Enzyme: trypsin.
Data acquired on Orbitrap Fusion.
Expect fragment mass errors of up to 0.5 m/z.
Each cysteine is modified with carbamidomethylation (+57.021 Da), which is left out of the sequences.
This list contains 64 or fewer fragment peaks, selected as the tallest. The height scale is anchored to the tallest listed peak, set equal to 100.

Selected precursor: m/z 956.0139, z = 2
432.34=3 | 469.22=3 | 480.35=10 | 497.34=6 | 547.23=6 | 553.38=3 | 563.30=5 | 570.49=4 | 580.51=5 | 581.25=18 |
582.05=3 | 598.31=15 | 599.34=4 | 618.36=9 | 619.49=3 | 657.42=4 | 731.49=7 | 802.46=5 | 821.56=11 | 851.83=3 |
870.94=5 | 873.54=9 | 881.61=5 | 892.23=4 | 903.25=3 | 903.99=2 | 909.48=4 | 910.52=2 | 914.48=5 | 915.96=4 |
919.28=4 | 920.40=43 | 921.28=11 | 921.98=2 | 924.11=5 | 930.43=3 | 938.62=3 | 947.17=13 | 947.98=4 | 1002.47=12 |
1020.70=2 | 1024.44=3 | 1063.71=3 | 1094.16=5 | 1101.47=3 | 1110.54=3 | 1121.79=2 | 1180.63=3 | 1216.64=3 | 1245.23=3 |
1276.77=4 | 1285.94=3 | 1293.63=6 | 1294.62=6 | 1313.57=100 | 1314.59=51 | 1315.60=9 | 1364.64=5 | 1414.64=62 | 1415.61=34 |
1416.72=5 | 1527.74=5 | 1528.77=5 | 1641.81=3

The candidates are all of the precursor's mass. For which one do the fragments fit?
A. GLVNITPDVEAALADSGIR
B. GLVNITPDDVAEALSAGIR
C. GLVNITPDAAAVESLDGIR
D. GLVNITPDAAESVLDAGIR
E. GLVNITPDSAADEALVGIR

GLVNITPDVEAALADSGIR, listed as A. Matched b and y ions stand at 22 for A, 12 for B, 13 for C, 13 for D and 11 for E.

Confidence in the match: secure, 99%
Marked peaks: y13 = 1313.57, y14 = 1414.64, y13 13C = 1314.59, y14 13C = 1415.61, b6-NH3 = 581.25, b6 = 598.31, precursor-H2O++ = 947.17, y10 = 1002.47, y16++ = 821.56, b5-NH3 = 480.35, y6 = 618.36, y9 = 873.54, y7 = 731.49, y5 = 547.23, b5 = 497.34, b13 = 1293.63, y8 = 802.46, y15 = 1527.74, y15 13C = 1528.77, b14 = 1364.64, y17++ = 870.94, b13-NH3 = 1276.77, b9 = 909.48, b6 13C = 599.34, y13++ = 657.42, y6 13C = 619.49, y12 = 1216.64, b12 = 1180.63, y11 = 1101.47, y4 = 432.34, y16 = 1641.81, a5 = 469.22, b9 13C = 910.52